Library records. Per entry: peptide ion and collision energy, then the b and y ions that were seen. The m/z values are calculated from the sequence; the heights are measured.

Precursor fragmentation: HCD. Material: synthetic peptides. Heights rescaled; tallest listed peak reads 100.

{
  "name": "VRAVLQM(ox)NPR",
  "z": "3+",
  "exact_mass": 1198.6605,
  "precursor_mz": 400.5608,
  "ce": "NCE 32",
  "data": [[426.282,100,"b4"],[539.366,48,"b5"],[272.172,44,"y2"],[533.250,28,"y4"],[386.215,27,"y3"],[327.214,21,"b3"],[175.119,18,"y1"],[667.425,17,"b6"],[661.309,7,"y5"],[270.187,3,"b5++"],[213.645,2,"b4++"],[334.216,2,"b6++"]]
}

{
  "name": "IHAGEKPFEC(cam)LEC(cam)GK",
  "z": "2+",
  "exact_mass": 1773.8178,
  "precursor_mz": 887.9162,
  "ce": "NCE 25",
  "data": [[1139.486,100,"y9"],[762.845,91,"y13++"],[251.150,72,"b2"],[1524.682,67,"y13"],[831.374,59,"y14++"],[636.346,56,"b6"],[364.165,51,"y3"],[1453.645,48,"y12"],[508.251,35,"b5"],[322.187,34,"b3"],[1411.667,31,"b12"],[1267.581,25,"y10"],[1282.625,21,"b11"],[204.134,19,"y2"],[814.863,18,"b14++"],[1009.510,18,"b9"],[493.208,13,"y4"],[766.322,11,"y6"],[1571.698,11,"b13"]]
}

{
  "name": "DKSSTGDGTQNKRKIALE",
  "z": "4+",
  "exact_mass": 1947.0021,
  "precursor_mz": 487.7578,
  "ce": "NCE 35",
  "data": [[148.060,100,"y1"],[629.367,87,"y11++"],[715.392,59,"y13++"],[686.881,39,"y12++"],[244.129,29,"b2"],[550.333,22,"y9++"],[419.914,21,"y11+++"],[600.857,21,"y10++"],[331.161,20,"b3"],[418.193,19,"b4"],[261.145,14,"y2"],[765.915,12,"y14++"],[458.256,10,"y12+++"],[477.263,9,"y13+++"],[486.303,7,"y8++"],[563.296,7,"b16+++"],[510.946,6,"y14+++"],[519.241,6,"b5"],[346.148,4,"b7++"],[400.907,4,"y10+++"],[691.289,4,"b7"],[568.967,3,"y16+++"],[600.990,3,"b17+++"],[971.600,3,"y8"],[260.124,2,"b5++"],[365.235,2,"y6++"],[539.957,2,"y15+++"],[288.635,1,"b6++"]]
}

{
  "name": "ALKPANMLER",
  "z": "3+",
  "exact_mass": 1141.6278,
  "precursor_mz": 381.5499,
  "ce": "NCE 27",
  "data": [[417.246,100,"y3"],[304.162,74,"y2"],[830.419,56,"y7"],[479.761,48,"y8++"],[175.119,39,"y1"],[548.286,39,"y4"],[595.356,26,"b6"],[185.128,24,"b2"],[415.713,23,"y7++"],[662.329,12,"y5"],[733.366,12,"y6"],[481.313,10,"b5"],[726.397,5,"b7"],[209.126,3,"y3++"],[313.223,3,"b3"],[536.303,3,"y9++"],[274.647,2,"y4++"],[298.182,2,"b6++"]]
}

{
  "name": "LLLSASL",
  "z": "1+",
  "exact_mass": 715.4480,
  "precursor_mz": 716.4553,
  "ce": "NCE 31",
  "data": [[227.175,100,"b2"],[219.134,38,"y2"],[340.259,21,"b3"],[427.292,16,"b4"],[490.287,10,"y5"],[290.171,8,"y3"],[377.203,8,"y4"],[132.102,5,"y1"]]
}

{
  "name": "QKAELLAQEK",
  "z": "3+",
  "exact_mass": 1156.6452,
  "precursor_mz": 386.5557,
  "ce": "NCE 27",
  "data": [[475.251,100,"y4"],[588.335,34,"y5"],[276.155,19,"y2"],[570.325,14,"b5"],[404.214,11,"y3"],[457.241,9,"b4"],[294.671,7,"y5++"],[147.113,6,"y1"],[238.129,4,"y4++"],[701.419,4,"y6"],[285.666,2,"b5++"],[830.462,2,"y7"],[901.499,2,"y8"]]
}

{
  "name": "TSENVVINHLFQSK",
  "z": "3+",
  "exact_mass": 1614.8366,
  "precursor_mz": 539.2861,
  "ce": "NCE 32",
  "data": [[543.309,100,"y9++"],[189.087,92,"b2"],[873.458,87,"y7"],[986.542,83,"y8"],[1085.610,68,"y9"],[509.272,57,"y4"],[493.775,51,"y8++"],[649.864,51,"y11++"],[234.145,50,"y2"],[592.843,42,"y10++"],[759.415,41,"y6"],[714.386,40,"y12++"],[622.356,36,"y5"],[437.233,34,"y7++"],[757.902,30,"y13++"],[147.113,26,"y1"],[362.203,24,"y3"],[380.211,17,"y6++"],[531.241,12,"b5"],[432.173,11,"b4"],[1184.679,9,"y10"],[318.130,5,"b3"],[857.436,4,"b8"],[630.309,3,"b6"],[1298.722,3,"y11"]]
}

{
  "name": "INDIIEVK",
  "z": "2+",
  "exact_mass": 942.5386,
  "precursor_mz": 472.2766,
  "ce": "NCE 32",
  "data": [[830.462,100,"y7"],[716.419,68,"y6"],[343.161,56,"b3"],[488.308,56,"y4"],[246.181,50,"y2"],[375.224,30,"y3"],[601.392,27,"y5"],[228.134,23,"b2"],[147.113,19,"y1"],[456.245,16,"b4"]]
}

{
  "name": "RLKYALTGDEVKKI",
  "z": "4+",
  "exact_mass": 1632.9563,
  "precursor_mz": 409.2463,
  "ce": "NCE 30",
  "data": [[398.287,100,"b3"],[445.253,93,"y8++"],[509.788,59,"b9++"],[132.102,53,"y1"],[260.197,47,"y2"],[889.499,42,"y8"],[388.292,41,"y3"],[244.184,40,"y4++"],[501.795,37,"y9++"],[281.179,34,"b4++"],[316.698,31,"b5++"],[788.451,31,"y7"],[561.351,27,"b4"],[574.309,27,"b10++"],[394.729,23,"y7++"],[632.388,23,"b5"],[270.192,22,"b2"],[501.628,21,"b13+++"],[537.314,21,"y10++"],[366.219,15,"y6++"],[452.274,13,"b8++"],[493.292,13,"y13+++"],[616.403,13,"y5"],[487.360,12,"y4"],[745.472,10,"b6"],[731.430,9,"y6"],[308.705,8,"y5++"]]
}

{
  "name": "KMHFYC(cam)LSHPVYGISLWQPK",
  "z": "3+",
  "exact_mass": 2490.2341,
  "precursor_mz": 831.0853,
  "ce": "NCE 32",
  "data": [[244.166,100,"y2"],[1091.588,47,"y9"],[1287.710,35,"y11"],[147.113,23,"y1"],[1204.539,23,"b9"],[602.773,20,"b9++"],[928.525,17,"y8"],[967.476,15,"b16++"],[1048.027,15,"y17++"],[758.420,14,"y6"],[558.303,13,"y4"],[651.300,13,"b10++"],[1067.480,12,"b8"],[372.224,10,"y3"],[397.202,10,"b3"],[644.358,10,"y11++"],[867.418,9,"b14++"],[910.934,8,"b15++"],[1124.545,8,"b18++"]]
}